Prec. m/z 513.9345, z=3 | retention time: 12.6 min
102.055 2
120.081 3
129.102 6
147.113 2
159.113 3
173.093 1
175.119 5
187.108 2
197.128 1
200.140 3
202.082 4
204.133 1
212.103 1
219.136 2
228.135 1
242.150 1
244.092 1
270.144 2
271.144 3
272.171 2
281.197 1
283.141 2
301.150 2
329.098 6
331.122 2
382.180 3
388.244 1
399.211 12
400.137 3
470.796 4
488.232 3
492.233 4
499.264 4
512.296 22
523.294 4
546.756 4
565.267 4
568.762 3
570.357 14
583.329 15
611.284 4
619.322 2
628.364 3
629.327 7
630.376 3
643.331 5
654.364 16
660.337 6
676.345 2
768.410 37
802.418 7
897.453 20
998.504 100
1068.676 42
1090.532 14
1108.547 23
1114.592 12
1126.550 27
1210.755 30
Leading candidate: VSNLQTENAALHSR
Match confidence: 99%
Modified residues: none
Formula: C63H106N22O23
Error: +1.0 ppm
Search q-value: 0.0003
Protein match: BZIP domain-containing protein (CHLRE_16g653300v5, A0A2K3CSZ7)
Taxon: Chlamydomonas reinhardtii
Peak labels: 102.055 imm. E | 159.113 a2 | 175.119 y1 | 187.108 b2 | 200.140 int. NL-CO | 202.082 int. SN | 228.135 int. NL | 242.150 int. LQ | 244.092 int. EN | 283.141 b3-H2O | 301.150 b3 | 382.180 y3-NH3 | 399.211 y3 | 512.296 y4 | 583.329 y5 | 643.331 b6 | 654.364 y6 | 768.410 y7 | 897.453 y8 | 998.504 y9 | 1108.547 y10-H2O | 1126.550 y10

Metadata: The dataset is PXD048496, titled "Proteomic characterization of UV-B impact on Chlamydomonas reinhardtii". Sample organism: Chlamydomonas reinhardtii. Conditions of this sample: material: cells, membrane-enriched pellet; treatment: control (UV-B blocked); time: 16 h; medium: High Salt Medium. Digested with trypsin. Instrument: Q Exactive HF.